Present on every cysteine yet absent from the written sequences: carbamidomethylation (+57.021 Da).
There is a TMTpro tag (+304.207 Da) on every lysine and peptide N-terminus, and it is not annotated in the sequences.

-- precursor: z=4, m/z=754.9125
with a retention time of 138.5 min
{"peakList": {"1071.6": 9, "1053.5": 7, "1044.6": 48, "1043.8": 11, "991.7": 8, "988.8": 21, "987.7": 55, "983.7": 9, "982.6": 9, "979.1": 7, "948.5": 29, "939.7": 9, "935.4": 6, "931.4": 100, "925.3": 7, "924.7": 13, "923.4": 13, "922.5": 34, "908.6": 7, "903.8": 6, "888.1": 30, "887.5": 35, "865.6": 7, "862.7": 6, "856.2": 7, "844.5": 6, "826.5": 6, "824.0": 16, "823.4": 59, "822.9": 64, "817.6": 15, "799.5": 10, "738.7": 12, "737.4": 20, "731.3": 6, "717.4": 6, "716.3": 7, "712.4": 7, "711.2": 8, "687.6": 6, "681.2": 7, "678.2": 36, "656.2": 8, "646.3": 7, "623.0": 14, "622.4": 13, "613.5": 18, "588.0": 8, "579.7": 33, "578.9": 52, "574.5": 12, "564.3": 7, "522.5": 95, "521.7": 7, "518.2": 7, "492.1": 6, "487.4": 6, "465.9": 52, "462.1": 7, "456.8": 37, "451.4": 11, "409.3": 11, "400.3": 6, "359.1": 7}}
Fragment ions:
487.4  y4
574.5  y5
737.4  y6
865.6  y7
922.5  y8
822.9  y15++
887.5  y16++
931.4  y17++
987.7  y18++
817.6  b5
1043.8  b7
991.7  b16++
799.5  b5-H2O
982.6  b16-H2O++
923.4  y8 M+1
Putative peptide: NPAETLLLSEPLNGDLLGQYSQLAR, almost certain
Elemental formula: C127[13C]7H219N33[15N]2O43; Calculated monoisotopic mass: 3015.6202 Da; Error: +0.2 ppm; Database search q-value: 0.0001; Protein: Deaminated glutathione amidase (Nit1, Q8VDK1); Position in protein: 90-114; Species: Mus musculus

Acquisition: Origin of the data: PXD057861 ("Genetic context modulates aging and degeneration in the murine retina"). The sample analysed here came from Mus musculus. Recorded for this sample: material: retina; mixed conditions: nine mouse strains at 4, 12 and 18 months, both sexes, plus pooled carrier channel. The peptides come from proteins digested with trypsin. The instrument was Orbitrap Eclipse, and the fragmentation method was CID. Fragment m/z values are accurate only to about 0.5.